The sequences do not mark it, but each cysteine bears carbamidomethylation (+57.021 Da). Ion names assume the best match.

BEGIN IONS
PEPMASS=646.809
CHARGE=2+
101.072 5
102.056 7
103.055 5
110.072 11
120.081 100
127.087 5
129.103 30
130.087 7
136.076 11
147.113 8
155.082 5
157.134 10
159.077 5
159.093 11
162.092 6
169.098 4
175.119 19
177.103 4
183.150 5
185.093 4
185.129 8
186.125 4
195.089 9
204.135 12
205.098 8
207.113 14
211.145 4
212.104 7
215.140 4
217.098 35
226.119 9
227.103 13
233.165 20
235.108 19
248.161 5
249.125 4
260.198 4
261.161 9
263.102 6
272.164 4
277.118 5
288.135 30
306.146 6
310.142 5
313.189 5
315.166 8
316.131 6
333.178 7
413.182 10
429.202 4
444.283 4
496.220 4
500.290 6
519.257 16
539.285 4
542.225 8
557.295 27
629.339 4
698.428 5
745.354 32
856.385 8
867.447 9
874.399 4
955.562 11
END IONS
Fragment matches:
y1 +K	147.113
y2 +G	204.135
y3 +E	333.178
y4 +W	519.257
y6 +PE	745.354
y7 +E	874.399
b2 +FS	235.108
b3 +A	306.146
y1-18	129.103
y1-17	130.087
y2-18	186.125
y3-18	315.166
y7-18	856.385
b2-18	217.098
b3-18	288.135
a2	207.113
internal AL-28	157.134
internal SA	159.077
internal AL	185.129
internal EP	227.103
internal SAL	272.164
internal EW	316.131
internal PEW	413.182
internal EPEW	542.225
Imm-E	102.056
Imm-F	120.081
Imm-W	159.093
Candidate peptides:
#1 FSALEPEWEGK (prob. 0.99)
Modifications: none
Formula: C60H85N13O19
Theoretical neutral mass: 1291.6085 Da
Intensity explained: 61%
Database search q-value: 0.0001
Protein: Uncharacterized protein (NCU08358, Q7SGQ7)
Protein positions: 508-518
Neutral mass: 1291.603 Da
Order taken from the database: F1-S2, P6-E7

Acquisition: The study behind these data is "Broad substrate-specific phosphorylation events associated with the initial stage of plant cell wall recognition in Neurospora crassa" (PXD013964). Species of origin: Neurospora crassa. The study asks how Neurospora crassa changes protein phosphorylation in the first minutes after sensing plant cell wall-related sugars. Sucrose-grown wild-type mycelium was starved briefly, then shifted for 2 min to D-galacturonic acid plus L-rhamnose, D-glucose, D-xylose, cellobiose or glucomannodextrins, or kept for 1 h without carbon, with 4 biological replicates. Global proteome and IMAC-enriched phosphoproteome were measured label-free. Sample details: strain: FGSC 2489; genotype: wild type; medium: Vogel's salts, pre-grown on 2% sucrose; treatment: D-xylose; dose: 2 mM; time: 2 minute. Protein digestion was performed with trypsin. MS used: Q Exactive.